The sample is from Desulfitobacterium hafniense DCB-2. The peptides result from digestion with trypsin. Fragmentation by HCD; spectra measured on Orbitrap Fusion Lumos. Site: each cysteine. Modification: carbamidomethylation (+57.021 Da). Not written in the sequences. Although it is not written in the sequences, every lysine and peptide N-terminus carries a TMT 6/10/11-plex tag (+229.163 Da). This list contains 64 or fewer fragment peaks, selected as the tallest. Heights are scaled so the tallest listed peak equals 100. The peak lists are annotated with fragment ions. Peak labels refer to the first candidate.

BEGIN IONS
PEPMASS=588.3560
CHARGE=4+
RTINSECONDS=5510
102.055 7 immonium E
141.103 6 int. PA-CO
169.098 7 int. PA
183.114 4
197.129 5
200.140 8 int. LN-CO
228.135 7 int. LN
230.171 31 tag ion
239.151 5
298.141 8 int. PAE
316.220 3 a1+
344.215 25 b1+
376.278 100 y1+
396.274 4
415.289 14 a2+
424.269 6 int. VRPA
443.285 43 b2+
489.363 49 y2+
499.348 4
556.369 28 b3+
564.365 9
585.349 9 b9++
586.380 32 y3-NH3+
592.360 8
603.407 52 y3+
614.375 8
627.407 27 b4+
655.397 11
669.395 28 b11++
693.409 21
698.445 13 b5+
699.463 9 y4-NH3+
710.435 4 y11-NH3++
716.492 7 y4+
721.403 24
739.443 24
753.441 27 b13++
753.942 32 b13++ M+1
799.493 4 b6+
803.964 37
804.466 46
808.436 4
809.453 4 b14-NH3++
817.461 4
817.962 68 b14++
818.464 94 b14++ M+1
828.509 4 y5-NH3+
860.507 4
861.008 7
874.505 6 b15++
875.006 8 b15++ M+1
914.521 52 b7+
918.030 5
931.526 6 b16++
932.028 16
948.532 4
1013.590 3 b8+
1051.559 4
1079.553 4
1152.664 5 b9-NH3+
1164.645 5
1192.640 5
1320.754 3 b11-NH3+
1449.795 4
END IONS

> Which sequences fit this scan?
NVLAATDVRPAPAELNLK, probability 0.99

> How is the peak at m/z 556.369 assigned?
Assignment for m/z 556.369: b3+, i.e. the first 3 residues (NVL), charge 1+.

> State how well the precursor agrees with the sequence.
Error +6.9 ppm vs. calculated m/z 588.3519.

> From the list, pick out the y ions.
y1, y2, y3 and y4.

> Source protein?
Acetolactate synthase (Dhaf_2482, B8FU96), residues 170 to 187.